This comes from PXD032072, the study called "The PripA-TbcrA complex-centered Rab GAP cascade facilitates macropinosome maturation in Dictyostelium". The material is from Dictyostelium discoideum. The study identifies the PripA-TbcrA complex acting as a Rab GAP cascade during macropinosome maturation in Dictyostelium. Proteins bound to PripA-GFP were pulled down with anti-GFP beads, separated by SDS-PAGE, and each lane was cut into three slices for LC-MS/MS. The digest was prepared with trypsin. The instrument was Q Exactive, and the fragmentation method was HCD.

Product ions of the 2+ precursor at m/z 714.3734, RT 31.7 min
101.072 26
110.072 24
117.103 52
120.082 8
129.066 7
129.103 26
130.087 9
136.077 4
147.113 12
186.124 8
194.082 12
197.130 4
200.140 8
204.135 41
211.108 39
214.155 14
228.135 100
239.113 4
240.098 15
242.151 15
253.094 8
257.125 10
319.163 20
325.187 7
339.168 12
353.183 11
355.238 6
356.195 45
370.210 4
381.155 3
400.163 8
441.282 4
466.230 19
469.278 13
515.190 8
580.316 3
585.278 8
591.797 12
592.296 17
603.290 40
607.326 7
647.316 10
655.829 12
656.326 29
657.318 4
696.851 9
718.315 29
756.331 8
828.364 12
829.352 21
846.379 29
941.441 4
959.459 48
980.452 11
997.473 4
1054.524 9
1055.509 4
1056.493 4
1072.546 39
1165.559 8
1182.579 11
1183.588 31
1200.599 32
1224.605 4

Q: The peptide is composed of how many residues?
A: Length: 12 residues.

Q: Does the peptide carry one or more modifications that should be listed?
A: Yes. The peptide carries the following: deamidation on N10.

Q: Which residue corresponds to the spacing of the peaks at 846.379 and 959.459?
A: The residue matching the gap of 113.080 is leucine or isoleucine (L/I), residue mass 113.084.

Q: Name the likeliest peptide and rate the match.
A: VQQLLQDHFN[+0.9840]GK
Posterior probability: 99%
Next best: none

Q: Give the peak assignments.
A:
  101.072 Q immonium
  110.072 H immonium
  120.082 F immonium
  129.103 y1-H2O
  130.087 y1-NH3
  147.113 y1
  186.124 y2-H2O
  200.140 a2
  204.135 y2
  211.108 b2-NH3
  214.155 internal-QL-CO
  228.135 b2
  242.151 internal-QL
  253.094 internal-DH
  257.125 internal-QQ
  319.163 y3
  339.168 b3-NH3
  356.195 b3
  370.210 internal-QQL
  381.155 internal-QDH
  400.163 internal-DHF
  441.282 a4
  466.230 y4
  469.278 b4
  515.190 internal-DHFN[+0.9840]
  591.797 y10-H2O++
  592.296 y10-NH3++
  603.290 y5
  655.829 y11-H2O++
  656.326 y11-NH3++
  718.315 y6
  828.364 y7-H2O
  829.352 y7-NH3
  846.379 y7
  959.459 y8
  1055.509 y9-NH3
  1072.546 y9
  1183.588 y10-NH3
  1200.599 y10
  1224.605 b10

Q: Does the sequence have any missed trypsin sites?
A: There are none.